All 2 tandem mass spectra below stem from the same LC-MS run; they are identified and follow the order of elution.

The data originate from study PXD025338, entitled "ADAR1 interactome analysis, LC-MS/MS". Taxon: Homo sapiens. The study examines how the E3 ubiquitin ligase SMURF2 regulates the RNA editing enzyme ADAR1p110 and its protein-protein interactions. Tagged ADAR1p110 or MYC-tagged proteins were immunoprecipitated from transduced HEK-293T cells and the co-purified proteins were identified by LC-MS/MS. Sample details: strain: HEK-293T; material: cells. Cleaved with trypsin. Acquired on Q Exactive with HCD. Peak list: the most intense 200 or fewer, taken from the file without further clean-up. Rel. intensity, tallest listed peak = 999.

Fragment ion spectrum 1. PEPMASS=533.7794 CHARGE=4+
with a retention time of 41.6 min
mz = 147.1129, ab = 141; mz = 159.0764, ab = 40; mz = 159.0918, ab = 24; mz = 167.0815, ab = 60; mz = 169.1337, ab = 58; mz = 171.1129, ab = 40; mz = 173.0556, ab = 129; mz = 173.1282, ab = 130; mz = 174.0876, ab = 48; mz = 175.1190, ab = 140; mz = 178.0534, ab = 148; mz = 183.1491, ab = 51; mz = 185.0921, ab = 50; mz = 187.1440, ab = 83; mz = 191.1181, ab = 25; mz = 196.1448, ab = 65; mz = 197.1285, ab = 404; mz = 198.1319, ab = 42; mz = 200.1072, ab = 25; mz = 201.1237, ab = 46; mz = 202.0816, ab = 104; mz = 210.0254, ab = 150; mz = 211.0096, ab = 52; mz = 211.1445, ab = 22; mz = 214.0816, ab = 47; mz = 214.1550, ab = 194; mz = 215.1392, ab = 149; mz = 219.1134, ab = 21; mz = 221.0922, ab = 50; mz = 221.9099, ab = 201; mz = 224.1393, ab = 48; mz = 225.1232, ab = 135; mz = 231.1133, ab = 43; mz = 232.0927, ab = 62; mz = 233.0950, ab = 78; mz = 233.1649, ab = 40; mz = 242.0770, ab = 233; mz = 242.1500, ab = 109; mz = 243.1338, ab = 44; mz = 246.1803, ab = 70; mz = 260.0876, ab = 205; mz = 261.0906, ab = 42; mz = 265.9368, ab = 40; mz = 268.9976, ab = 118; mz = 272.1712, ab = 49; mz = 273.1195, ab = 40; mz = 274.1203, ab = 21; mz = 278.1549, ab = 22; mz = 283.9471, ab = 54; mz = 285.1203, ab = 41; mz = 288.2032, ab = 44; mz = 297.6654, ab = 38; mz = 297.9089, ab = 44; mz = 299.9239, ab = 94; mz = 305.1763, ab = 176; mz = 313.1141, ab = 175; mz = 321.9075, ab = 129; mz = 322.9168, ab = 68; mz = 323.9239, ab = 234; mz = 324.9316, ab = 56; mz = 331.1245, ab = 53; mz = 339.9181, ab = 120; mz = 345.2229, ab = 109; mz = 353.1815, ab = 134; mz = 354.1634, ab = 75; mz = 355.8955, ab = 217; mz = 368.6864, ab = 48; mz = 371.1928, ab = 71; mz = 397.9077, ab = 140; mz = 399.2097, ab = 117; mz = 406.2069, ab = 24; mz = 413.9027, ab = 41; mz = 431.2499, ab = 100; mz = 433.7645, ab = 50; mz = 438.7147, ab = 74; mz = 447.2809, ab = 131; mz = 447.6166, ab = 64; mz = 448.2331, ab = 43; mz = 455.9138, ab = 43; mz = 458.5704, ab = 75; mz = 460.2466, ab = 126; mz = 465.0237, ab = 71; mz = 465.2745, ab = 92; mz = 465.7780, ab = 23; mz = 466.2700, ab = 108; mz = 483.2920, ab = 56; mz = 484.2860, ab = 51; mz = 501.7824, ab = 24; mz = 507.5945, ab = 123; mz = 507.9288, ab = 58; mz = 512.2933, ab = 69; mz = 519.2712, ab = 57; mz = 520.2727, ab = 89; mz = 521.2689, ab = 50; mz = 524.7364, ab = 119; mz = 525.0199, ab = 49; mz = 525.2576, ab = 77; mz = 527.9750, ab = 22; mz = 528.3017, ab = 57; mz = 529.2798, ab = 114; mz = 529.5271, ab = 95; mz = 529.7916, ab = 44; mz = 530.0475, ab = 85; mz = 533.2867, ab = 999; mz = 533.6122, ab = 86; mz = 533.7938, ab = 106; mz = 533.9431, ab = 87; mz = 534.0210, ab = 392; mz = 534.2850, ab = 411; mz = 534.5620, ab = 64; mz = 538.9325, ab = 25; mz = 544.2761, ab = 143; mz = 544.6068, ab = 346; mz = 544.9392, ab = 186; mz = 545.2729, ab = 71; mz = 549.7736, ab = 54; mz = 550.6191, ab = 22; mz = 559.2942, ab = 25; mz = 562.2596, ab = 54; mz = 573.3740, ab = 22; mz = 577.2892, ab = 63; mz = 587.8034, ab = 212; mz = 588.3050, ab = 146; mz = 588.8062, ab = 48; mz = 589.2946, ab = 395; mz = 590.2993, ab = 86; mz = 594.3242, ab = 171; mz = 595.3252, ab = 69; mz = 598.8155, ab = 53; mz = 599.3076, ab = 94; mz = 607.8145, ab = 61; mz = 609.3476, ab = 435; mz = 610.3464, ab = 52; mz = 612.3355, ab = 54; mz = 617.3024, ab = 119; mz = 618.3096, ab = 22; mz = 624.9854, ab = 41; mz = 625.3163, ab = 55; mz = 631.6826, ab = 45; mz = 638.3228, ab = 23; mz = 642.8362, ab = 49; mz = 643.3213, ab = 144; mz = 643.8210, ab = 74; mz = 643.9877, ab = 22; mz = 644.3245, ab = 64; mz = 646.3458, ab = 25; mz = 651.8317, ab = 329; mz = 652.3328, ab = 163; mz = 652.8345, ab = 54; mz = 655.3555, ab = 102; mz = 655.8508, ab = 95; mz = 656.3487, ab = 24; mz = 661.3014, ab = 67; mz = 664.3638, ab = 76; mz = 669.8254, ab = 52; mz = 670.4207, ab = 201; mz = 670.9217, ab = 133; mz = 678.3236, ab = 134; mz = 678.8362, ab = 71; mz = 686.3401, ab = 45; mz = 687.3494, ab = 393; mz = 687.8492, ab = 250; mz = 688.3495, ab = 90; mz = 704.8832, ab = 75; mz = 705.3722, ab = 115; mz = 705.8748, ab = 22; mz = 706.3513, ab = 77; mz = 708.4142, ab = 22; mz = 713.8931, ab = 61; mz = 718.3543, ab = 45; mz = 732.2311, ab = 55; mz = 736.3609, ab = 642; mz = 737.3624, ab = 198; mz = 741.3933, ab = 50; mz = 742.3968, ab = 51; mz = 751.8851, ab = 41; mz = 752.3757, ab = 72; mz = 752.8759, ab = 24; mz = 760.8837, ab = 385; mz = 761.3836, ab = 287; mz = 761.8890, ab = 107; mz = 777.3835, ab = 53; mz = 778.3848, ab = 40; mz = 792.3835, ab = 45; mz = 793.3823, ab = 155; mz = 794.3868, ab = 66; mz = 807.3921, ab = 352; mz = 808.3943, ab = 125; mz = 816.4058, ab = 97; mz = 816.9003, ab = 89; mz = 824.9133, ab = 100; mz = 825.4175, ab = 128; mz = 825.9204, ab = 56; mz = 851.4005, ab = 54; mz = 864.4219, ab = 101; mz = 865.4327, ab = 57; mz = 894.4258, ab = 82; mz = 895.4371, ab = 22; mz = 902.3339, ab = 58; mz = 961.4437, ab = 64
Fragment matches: {"147.1129": "y(1)", "278.1549": "y(2)", "617.3024": "y(5)", "718.3543": "y(6)", "501.7824": "y(8) 2+", "559.2942": "y(9) 2+", "587.8034": "y(10) 2+", "651.8317": "y(11) 2+", "687.3494": "y(12) 2+", "458.5704": "y(12) 3+", "760.8837": "y(13) 2+", "507.5945": "y(13) 3+", "824.9133": "y(14) 2+", "242.1500": "b(2)", "371.1928": "b(3)", "612.3355": "b(5)", "643.3213": "y(11)-NH3 2+", "678.8362": "y(12)-NH3 2+", "751.8851": "y(13)-H2O 2+", "752.3757": "y(13)-NH3 2+", "816.4058": "y(14)-NH3 2+", "224.1393": "b(2)-H2O", "225.1232": "b(2)-NH3", "353.1815": "b(3)-H2O", "354.1634": "b(3)-NH3", "466.2700": "b(4)-H2O", "594.3242": "b(5)-H2O", "741.3933": "b(6)-H2O", "214.1550": "a(2)", "529.2798": "precursor-H2O 4+", "529.5271": "precursor-NH3 4+", "507.9288": "y(13) 3+ isotope", "588.3050": "y(10) 2+ isotope", "588.8062": "y(10) 2+ 2nd isotope", "595.3252": "b(5)-H2O isotope", "618.3096": "y(5) isotope", "643.8210": "y(11)-NH3 2+ isotope", "644.3245": "y(11)-NH3 2+ 2nd isotope", "652.3328": "y(11) 2+ isotope", "652.8345": "y(11) 2+ 2nd isotope", "687.8492": "y(12) 2+ isotope", "688.3495": "y(12) 2+ 2nd isotope", "752.8759": "y(13)-NH3 2+ isotope", "761.3836": "y(13) 2+ isotope", "761.8890": "y(13) 2+ 2nd isotope", "816.9003": "y(14)-NH3 2+ isotope", "825.4175": "y(14) 2+ isotope", "825.9204": "y(14) 2+ 2nd isotope"}
Best candidate: QIEIQFAQGDRKTPNQMK, 0.99
Probably co-isolated: DGSAFEDGLR, 2+, precursor 533.74. Ions: b(2) 173.0556, y(1) 175.1190, b(3) 260.0876, y(2) 288.2032, b(4) 331.1245, y(3) 345.2229, y(5) 589.2946, y(6) 736.3609, y(8) 894.4258

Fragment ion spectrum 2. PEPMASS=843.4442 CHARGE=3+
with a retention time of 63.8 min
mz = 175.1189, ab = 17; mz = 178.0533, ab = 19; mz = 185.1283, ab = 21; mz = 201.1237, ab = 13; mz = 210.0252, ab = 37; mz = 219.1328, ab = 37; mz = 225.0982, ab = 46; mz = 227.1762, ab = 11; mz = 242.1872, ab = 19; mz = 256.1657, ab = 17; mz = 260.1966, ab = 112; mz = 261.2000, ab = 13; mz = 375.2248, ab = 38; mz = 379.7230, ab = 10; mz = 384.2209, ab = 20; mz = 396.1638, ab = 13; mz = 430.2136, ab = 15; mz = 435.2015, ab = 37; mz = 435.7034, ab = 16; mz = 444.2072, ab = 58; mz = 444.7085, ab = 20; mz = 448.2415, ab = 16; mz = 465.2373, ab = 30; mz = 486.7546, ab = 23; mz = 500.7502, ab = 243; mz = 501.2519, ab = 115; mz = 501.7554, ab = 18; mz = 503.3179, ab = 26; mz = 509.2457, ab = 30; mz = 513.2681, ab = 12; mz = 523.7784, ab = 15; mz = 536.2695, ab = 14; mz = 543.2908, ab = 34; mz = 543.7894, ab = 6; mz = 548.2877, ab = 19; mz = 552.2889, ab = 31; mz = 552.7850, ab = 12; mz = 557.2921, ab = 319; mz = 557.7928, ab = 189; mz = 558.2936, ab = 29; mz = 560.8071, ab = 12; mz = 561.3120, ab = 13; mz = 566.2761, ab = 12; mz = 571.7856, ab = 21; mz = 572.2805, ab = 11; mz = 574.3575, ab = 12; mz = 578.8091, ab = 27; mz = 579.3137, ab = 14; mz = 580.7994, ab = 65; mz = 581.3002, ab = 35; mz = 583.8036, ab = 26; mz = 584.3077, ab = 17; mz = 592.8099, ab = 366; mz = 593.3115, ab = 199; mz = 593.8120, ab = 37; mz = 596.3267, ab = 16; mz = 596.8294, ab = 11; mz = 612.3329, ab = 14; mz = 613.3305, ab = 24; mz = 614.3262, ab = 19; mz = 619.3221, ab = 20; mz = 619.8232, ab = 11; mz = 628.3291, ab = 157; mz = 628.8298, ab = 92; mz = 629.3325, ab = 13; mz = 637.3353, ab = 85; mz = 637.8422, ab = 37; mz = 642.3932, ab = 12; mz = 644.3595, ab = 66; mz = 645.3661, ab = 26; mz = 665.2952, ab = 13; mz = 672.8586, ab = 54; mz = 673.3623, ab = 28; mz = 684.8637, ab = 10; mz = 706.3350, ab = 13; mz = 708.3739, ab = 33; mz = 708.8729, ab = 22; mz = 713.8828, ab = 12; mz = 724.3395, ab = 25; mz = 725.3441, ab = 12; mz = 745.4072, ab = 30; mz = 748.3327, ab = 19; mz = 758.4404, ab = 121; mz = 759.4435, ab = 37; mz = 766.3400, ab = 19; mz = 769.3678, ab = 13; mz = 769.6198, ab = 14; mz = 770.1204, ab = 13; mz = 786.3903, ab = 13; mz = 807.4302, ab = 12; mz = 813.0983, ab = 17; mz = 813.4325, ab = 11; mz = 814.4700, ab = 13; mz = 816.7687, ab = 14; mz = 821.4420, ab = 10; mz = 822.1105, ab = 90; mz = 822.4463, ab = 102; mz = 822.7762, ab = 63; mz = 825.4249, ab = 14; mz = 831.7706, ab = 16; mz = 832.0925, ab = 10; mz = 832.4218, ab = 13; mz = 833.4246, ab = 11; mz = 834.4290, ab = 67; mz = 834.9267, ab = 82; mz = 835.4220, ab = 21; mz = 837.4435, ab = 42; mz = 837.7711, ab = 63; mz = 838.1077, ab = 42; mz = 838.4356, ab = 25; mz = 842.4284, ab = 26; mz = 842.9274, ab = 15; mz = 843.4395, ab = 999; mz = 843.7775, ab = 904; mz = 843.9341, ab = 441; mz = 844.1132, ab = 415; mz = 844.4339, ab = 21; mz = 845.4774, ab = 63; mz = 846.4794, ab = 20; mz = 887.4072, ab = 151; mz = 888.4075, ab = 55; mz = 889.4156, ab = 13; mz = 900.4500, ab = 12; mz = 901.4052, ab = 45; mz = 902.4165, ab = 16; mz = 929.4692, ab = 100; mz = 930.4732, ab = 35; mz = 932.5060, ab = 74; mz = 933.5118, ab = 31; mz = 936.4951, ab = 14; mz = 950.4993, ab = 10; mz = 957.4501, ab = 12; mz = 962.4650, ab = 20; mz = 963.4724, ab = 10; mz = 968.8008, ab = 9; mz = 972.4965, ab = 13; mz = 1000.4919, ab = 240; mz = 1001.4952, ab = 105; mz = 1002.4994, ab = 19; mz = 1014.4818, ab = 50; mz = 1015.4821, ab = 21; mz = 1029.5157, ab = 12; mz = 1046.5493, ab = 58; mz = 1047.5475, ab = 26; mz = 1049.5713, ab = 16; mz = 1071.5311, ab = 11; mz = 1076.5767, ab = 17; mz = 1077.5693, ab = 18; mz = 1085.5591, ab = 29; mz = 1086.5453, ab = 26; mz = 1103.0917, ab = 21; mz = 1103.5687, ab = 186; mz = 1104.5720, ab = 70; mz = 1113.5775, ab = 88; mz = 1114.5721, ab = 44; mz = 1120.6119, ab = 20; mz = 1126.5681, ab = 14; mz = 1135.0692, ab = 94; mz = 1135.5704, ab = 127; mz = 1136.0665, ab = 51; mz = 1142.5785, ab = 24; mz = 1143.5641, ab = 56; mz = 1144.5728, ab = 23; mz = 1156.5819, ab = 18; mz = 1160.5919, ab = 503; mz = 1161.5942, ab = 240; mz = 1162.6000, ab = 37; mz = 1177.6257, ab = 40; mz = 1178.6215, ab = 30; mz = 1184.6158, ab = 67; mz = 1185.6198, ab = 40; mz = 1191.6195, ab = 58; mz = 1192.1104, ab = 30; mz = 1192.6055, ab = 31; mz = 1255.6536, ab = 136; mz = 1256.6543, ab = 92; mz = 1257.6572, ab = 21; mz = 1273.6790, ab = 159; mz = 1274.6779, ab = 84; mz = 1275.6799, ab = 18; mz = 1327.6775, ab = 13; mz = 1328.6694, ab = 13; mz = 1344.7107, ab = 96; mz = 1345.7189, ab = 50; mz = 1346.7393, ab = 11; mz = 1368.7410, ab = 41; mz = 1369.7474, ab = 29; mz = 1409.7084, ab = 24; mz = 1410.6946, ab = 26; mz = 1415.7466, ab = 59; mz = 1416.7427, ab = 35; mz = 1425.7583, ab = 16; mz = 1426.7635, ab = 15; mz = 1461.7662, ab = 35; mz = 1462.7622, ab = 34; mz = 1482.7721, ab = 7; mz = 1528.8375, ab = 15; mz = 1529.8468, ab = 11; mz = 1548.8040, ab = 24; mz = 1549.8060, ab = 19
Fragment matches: {"260.1966": "y(2)", "375.2248": "y(3)", "503.3179": "y(4)", "574.3575": "y(5)", "758.4404": "y(7)", "379.7230": "y(7) 2+", "845.4774": "y(8)", "932.5060": "y(9)", "1046.5493": "y(10)", "523.7784": "y(10) 2+", "1103.5687": "y(11)", "552.2889": "y(11) 2+", "1160.5919": "y(12)", "580.7994": "y(12) 2+", "1273.6790": "y(13)", "637.3353": "y(13) 2+", "1344.7107": "y(14)", "672.8586": "y(14) 2+", "1415.7466": "y(15)", "708.3739": "y(15) 2+", "1528.8375": "y(16)", "566.2761": "b(4)", "724.3395": "b(6)", "887.4072": "b(7)", "444.2072": "b(7) 2+", "1000.4919": "b(8)", "500.7502": "b(8) 2+", "1113.5775": "b(9)", "557.2921": "b(9) 2+", "1184.6158": "b(10)", "592.8099": "b(10) 2+", "1255.6536": "b(11)", "628.3291": "b(11) 2+", "1368.7410": "b(12)", "684.8637": "b(12) 2+", "1425.7583": "b(13)", "1482.7721": "b(14)", "1135.0692": "b(22) 2+", "1191.6195": "b(23) 2+", "242.1872": "y(2)-H2O", "644.3595": "y(6)-NH3", "1029.5157": "y(10)-NH3", "1085.5591": "y(11)-H2O", "1086.5453": "y(11)-NH3", "1142.5785": "y(12)-H2O", "1143.5641": "y(12)-NH3", "1327.6775": "y(14)-NH3", "706.3350": "b(6)-H2O", "435.2015": "b(7)-H2O 2+", "936.4951": "b(8)-CH4SO", "548.2877": "b(9)-H2O 2+", "1120.6119": "b(10)-CH4SO", "583.8036": "b(10)-H2O 2+", "619.3221": "b(11)-H2O 2+", "972.4965": "a(8)", "822.1105": "precursor-CH4SO 3+", "837.4435": "precursor-H2O 3+", "843.4395": "precursor 3+", "185.1283": "int. LA", "227.1762": "int. LL", "256.1657": "int. LAA", "612.3329": "int. PSAKDI", "261.2000": "y(2) isotope", "435.7034": "b(7)-H2O 2+ isotope", "444.7085": "b(7) 2+ isotope", "501.2519": "b(8) 2+ isotope", "501.7554": "b(8) 2+ 2nd isotope", "557.7928": "b(9) 2+ isotope", "558.2936": "b(9) 2+ 2nd isotope", "581.3002": "y(12) 2+ isotope", "584.3077": "b(10)-H2O 2+ isotope", "593.3115": "b(10) 2+ isotope", "593.8120": "b(10) 2+ 2nd isotope", "619.8232": "b(11)-H2O 2+ isotope", "628.8298": "b(11) 2+ isotope", "629.3325": "b(11) 2+ 2nd isotope", "637.8422": "y(13) 2+ isotope", "645.3661": "y(6)-NH3 isotope", "673.3623": "y(14) 2+ isotope", "708.8729": "y(15) 2+ isotope", "725.3441": "b(6) isotope", "759.4435": "y(7) isotope", "822.4463": "precursor-CH4SO 3+ isotope", "822.7762": "precursor-CH4SO 3+ 2nd isotope", "837.7711": "precursor-H2O 3+ isotope", "838.1077": "precursor-H2O 3+ 2nd isotope", "838.4356": "precursor-H2O 3+ 3rd isotope", "843.7775": "precursor 3+ isotope", "844.1132": "precursor 3+ 2nd isotope", "846.4794": "y(8) isotope", "888.4075": "b(7) isotope", "889.4156": "b(7) 2nd isotope", "933.5118": "y(9) isotope", "1001.4952": "b(8) isotope", "1002.4994": "b(8) 2nd isotope", "1047.5475": "y(10) isotope", "1104.5720": "y(11) isotope", "1114.5721": "b(9) isotope", "1135.5704": "b(22) 2+ isotope", "1136.0665": "b(22) 2+ 2nd isotope", "1144.5728": "y(12)-NH3 isotope", "1161.5942": "y(12) isotope", "1162.6000": "y(12) 2nd isotope", "1185.6198": "b(10) isotope", "1256.6543": "b(11) isotope", "1257.6572": "b(11) 2nd isotope", "1274.6779": "y(13) isotope", "1275.6799": "y(13) 2nd isotope", "1328.6694": "y(14)-NH3 isotope", "1345.7189": "y(14) isotope", "1369.7474": "b(12) isotope", "1416.7427": "y(15) isotope", "1426.7635": "b(13) isotope", "1529.8468": "y(16) isotope"}
Best candidate: M(+15.99)RYVASYLLAALGGNSSPSAKDIK, 0.99